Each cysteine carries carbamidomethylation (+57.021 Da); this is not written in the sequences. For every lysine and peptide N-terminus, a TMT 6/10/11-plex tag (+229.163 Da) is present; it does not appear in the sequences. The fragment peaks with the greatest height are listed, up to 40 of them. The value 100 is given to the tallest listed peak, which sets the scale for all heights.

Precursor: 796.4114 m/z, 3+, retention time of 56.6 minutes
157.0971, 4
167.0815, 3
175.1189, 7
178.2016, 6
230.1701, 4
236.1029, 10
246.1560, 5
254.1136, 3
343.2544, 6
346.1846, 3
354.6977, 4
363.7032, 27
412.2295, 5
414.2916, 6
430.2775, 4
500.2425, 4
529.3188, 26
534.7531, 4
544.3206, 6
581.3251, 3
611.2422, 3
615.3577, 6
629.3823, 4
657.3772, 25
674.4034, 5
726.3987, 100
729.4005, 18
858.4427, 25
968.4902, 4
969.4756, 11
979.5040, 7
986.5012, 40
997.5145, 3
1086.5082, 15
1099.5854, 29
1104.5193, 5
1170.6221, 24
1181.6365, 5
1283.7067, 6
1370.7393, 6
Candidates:
1. IADQCP[+15.9949]SSLAIQENANALAR - 0.75
Marked peaks: {"y1 +R": 175.12, "y2 +A": 246.16, "y4 +AL": 430.28, "y5 +N": 544.32, "y6 +A": 615.36, "y7 +N": 729.40, "y8 +E": 858.44, "y9 +Q": 986.50, "y10 +I": 1099.59, "y11 +A": 1170.62, "y12 +L": 1283.71, "y13 +S": 1370.74, "b1 +I": 343.25, "b2 +A": 414.29, "b3 +D": 529.32, "b4 +Q": 657.38, "b8": 1104.52, "y9-H2O": 968.49, "y9-NH3": 969.48, "b8-H2O": 1086.51, "a4": 629.38, "intact tag": 230.17}

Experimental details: Organism(s): Mus musculus. Enzyme: trypsin. Fragmentation by HCD; spectra measured on Orbitrap Fusion Lumos.